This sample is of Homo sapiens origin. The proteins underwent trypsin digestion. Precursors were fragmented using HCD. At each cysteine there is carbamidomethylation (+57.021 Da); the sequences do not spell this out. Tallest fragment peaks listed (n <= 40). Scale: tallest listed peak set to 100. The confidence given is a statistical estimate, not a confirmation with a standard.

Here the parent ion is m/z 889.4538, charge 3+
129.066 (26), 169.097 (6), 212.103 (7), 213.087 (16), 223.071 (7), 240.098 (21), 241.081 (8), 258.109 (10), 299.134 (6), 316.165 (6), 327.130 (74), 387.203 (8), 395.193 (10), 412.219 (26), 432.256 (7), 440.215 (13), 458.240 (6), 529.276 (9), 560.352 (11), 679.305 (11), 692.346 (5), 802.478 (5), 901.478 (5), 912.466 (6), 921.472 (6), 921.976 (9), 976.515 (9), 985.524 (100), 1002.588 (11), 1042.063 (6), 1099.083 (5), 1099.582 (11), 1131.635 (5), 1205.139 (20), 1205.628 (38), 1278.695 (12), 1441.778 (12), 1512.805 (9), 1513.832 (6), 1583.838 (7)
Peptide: EQPDNIPAFAAAYFESLLEKREK
Estimated confidence: very strong
Theoretical neutral mass: 2665.3388 Da | Matched intensity: 74% | Cleavages seen: 14 of 22 | Source protein: Sperm surface protein Sp17 (SPA17, Q15506) | Location: 30-52 | Protein's organism: Homo sapiens
Peak labels:
mz,ion
432.256,y3 +REK
560.352,y4 +K
802.478,y6 +LE
1002.588,y8 +SL
1131.635,y9 +E
1278.695,y10 +F
1441.778,y11 +Y
1512.805,y12 +A
1583.838,y13 +A
901.478,y15 2+ +FA
985.524,y17 2+ +PA
1042.063,y18 2+ +I
1099.083,y19 2+ +N
1205.139,y21 2+ +PD
258.109,b2 +EQ
976.515,y17-H2O 2+
240.098,b2-H2O
241.081,b2-NH3
679.305,b6-H2O
169.097,PA internal
213.087,PD internal
316.165,PAF internal
327.130,PDN internal
387.203,PAFA internal
440.215,PDNI internal
458.240,PAFAA internal
529.276,PAFAAA internal
1099.582,y19 2+ M+1